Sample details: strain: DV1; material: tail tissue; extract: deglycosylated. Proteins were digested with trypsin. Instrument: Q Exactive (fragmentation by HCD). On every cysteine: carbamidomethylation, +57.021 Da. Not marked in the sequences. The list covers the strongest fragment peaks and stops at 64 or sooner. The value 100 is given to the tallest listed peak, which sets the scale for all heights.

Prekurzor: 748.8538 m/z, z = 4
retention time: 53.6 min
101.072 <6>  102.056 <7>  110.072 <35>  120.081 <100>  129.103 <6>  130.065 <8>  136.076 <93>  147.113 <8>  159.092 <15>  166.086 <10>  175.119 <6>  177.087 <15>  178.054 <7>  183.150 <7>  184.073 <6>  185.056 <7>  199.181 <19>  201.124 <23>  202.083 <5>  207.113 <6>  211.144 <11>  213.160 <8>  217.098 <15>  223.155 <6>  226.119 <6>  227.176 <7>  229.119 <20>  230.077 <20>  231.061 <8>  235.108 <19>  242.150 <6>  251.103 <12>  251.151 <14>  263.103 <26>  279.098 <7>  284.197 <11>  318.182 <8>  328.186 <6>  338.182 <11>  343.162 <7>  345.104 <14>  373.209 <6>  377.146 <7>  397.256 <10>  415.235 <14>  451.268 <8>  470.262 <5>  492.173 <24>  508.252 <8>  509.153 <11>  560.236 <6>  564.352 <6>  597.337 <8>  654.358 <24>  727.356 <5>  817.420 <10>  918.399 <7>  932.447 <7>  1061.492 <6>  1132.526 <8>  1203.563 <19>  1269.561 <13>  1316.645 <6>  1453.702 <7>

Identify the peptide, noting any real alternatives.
{"FDNDIDDYDLLTVHLAAEDYGAEHLK": 0.99}

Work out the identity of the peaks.
| m/z | ion |
|---|---|
| 120.081 | immonium F |
| 136.076 | immonium Y |
| 110.072 | immonium H |
| 263.103 | b2 |
| 654.358 | y6 |
| 492.173 | b4 |
| 201.124 | int(TV) |
| 230.077 | int(DN) |
| 229.119 | int(DI) |
| 235.108 | a2 |
| 199.181 | int(LL-CO) |
| 1203.563 | y11 |
| 251.151 | int(HL) |
| 345.104 | int(DND) |
| 251.103 | int(DY-CO) |
| 509.153 | int(DDYD) |
| 338.182 | int(TVH) |
| 817.420 | y7 |
| 397.256 | y3 |
| 451.268 | int(LTVH) |
| 147.113 | y1 |
| 1132.526 | y10 |
| 597.337 | y5 |
| 231.061 | int(DD) |
| 227.176 | int(LL) |
| 279.098 | int(DY) |
| 377.146 | b3 |
| 102.056 | immonium E |
| 343.162 | int(NDI) |
| 932.447 | y8 |
| 1453.702 | y13 |
| 1061.492 | y9 |
| 129.103 | y1-H2O |
| 223.155 | int(HL-CO) |
| 1316.645 | y12 |
| 202.083 | int(DN-CO) |
| 727.356 | y13 2+ |

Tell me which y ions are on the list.
y1, y3, y5, y6, y7, y8, y9, y10, y11, y12 and y13.

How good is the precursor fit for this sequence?
theoretical_mz=748.8516; error=+2.9 ppm.